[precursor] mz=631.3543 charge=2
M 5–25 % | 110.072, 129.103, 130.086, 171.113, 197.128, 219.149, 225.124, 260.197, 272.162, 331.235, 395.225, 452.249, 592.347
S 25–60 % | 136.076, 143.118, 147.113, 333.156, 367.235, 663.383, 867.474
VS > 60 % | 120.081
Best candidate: [-17.0265]-QLGLGFANFALK
Posterior probability: 0.99
Mods: cyclisation to pyroglutamate on the N-terminus; Molecular formula: C61H92N14O15; Precursor error: +5.9 ppm; Intensity explained: 88%; Bonds covered: 8 of 11; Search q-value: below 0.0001; From protein: Lysyl oxidase homolog 4 (Loxl4, Q924C6); Location: 466-477; Neutral mass: 1260.694 Da
Ions assigned:
m/z 120.081: F immonium
m/z 143.118: internal-LG-28
m/z 867.474: y8
m/z 663.383: y6
m/z 147.113: y1
m/z 367.235: a4
m/z 333.156: internal-FAN
m/z 452.249: b5
m/z 129.103: y1-18
m/z 260.197: y2
m/z 395.225: b4
m/z 130.086: y1-17
m/z 225.124: b2
m/z 592.347: y5
m/z 197.128: a2
m/z 171.113: internal-LG
m/z 331.235: y3

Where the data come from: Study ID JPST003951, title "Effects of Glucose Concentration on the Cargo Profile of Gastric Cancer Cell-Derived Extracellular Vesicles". The biological material was derived from Mus musculus. Peptides were produced with trypsin as the protease. What were the spectra measured on? Q Exactive.